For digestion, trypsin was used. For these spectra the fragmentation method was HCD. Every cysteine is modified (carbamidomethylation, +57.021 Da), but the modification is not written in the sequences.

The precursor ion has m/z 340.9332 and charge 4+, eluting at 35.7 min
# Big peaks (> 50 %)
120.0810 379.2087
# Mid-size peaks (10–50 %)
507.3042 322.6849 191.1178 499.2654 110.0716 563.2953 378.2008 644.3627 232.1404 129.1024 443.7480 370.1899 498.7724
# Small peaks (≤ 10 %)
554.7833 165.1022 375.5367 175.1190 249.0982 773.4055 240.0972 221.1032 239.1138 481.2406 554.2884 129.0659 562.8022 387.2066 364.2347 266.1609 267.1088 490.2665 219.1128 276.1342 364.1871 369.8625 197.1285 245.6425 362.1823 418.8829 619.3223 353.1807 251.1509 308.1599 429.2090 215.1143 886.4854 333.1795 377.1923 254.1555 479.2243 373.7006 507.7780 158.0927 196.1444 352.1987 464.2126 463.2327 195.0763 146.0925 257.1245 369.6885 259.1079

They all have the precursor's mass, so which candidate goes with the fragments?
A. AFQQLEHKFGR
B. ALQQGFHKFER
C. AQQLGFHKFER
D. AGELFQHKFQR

Answer: A

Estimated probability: 99%
Assignments: 120.0810 (immonium F); 379.2087 (y(3)); 507.3042 (y(4)); 322.6849 (y(5)²⁺); 191.1178 (a(2)); 499.2654 (y(8)-NH3²⁺); 110.0716 (immonium H); 563.2953 (y(9)-NH3²⁺); 378.2008 (y(6)-H2O²⁺); 644.3627 (y(5)); 232.1404 (y(2)); 443.7480 (y(7)²⁺); 498.7724 (y(8)-H2O²⁺); 175.1190 (y(1)); 249.0982 (int. EH-H2O); 773.4055 (y(6)); 239.1138 (int. EH-CO); 562.8022 (y(9)-H2O²⁺); 387.2066 (y(6)²⁺); 266.1609 (int. HK); 267.1088 (int. EH); 219.1128 (b(2)); 276.1342 (int. FQ); 245.6425 (y(4)-NH3²⁺); 362.1823 (y(3)-NH3); 215.1143 (y(2)-NH3); 886.4854 (y(7)); 254.1555 (y(4)²⁺); 507.7780 (y(8)²⁺); 158.0927 (y(1)-NH3); 257.1245 (int. QQ)